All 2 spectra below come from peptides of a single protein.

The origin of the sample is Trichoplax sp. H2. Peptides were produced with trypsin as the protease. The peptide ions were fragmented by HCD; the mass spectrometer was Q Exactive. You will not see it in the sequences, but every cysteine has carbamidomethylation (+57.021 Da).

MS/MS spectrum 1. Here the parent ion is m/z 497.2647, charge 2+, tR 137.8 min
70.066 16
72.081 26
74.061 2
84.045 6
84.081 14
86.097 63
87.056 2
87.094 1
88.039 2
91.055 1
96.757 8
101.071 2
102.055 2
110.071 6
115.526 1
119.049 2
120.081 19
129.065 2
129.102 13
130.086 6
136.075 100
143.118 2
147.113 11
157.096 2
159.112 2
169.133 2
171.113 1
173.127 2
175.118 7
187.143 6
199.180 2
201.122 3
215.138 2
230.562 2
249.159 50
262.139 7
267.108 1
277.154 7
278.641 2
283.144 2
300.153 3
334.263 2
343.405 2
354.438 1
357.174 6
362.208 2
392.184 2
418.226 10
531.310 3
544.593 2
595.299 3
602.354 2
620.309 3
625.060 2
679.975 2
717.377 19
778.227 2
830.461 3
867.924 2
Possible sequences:
1. YLDAIGVDK: 99%
Peak annotations:
V immonium: 72.081
K-17 immonium: 84.081
L/I immonium: 86.097
D immonium: 88.039
y_1-18: 129.102
y_1-17: 130.086
Y immonium: 136.075
int. IG-28: 143.118
y_1: 147.113
int. GV: 157.096
int. IG: 171.113
a_2: 249.159
y_2: 262.139
b_2: 277.154
int. LDA: 300.153
int. DAIG: 357.174
b_3: 392.184
y_4: 418.226
y_5: 531.310
y_6: 602.354
y_7: 717.377
y_8: 830.461

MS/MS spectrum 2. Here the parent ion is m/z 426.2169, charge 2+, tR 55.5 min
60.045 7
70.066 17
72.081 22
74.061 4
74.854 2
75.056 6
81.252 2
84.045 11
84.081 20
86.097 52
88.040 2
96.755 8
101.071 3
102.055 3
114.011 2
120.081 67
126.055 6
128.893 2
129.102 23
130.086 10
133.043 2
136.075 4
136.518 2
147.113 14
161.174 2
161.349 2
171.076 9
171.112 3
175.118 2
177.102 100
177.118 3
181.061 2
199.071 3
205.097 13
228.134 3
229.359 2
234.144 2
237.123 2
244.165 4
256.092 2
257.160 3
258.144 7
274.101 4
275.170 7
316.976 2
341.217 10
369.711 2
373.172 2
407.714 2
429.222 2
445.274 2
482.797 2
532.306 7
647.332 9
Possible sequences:
1. GFDSAVQK: 99%
Peak annotations:
S immonium: 60.045
V immonium: 72.081
Q-17 immonium: 84.045
K-17 immonium: 84.081
D immonium: 88.040
Q immonium: 101.071
F immonium: 120.081
y_1-18: 129.102
y_1-17: 130.086
y_1: 147.113
int. AV: 171.112
a_2: 177.102
b_2: 205.097
int. VQ: 228.134
int. DSA-18: 256.092
y_2-18: 257.160
y_2-17: 258.144
int. DSA: 274.101
y_2: 275.170
int. DSAV: 373.172
y_4: 445.274
y_5: 532.306
y_6: 647.332

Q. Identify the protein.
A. enoyl-CoA hydratase (TRIADDRAFT_58079, B3S2M5, Trichoplax adhaerens).

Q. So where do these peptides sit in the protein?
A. GFDSAVQK (542-549), YLDAIGVDK (692-700).

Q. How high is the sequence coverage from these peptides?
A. The peptides cover 17 of the 737 residues, i.e. 2%.